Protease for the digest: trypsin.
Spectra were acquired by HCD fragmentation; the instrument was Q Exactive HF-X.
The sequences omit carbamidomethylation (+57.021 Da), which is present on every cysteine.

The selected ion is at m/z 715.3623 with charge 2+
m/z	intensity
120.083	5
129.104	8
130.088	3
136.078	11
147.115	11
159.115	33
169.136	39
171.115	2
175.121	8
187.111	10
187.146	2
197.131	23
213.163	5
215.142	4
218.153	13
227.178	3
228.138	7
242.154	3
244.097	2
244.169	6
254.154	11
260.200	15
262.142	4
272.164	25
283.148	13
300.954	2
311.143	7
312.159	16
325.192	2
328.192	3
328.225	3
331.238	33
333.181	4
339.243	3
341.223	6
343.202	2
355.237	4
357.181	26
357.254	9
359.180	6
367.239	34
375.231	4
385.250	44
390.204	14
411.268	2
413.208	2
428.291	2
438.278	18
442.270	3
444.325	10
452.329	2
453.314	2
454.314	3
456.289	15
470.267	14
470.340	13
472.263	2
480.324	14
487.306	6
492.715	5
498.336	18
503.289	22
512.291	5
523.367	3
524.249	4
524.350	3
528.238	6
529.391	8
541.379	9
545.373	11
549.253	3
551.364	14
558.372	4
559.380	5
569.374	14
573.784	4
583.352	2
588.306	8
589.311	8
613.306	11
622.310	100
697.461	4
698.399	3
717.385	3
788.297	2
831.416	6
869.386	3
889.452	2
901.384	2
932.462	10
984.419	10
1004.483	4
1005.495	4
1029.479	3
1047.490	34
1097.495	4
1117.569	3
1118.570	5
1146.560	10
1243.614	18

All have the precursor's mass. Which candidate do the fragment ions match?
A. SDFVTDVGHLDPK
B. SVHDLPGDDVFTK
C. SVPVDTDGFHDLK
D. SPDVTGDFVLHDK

SVPVDTDGFHDLK, candidate C. Matched ions (b and y): 2 for A, 4 for B, 13 for C and 3 for D.

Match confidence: 99%
Assignments:
120.083	imm(F)
129.104	y1-H2O+
130.088	y1-NH3+
147.115	y1+
159.115	a2+
187.111	b2+
260.200	y2+
312.159	internal-PVD
375.231	y3+
413.208	internal-PVDT
512.291	y4+
524.249	y9++
528.238	internal-PVDTD
573.784	y10++
613.306	y11-H2O++
622.310	y11++
831.416	y7+
932.462	y8+
1029.479	y9-H2O+
1047.490	y9+
1146.560	y10+
1243.614	y11+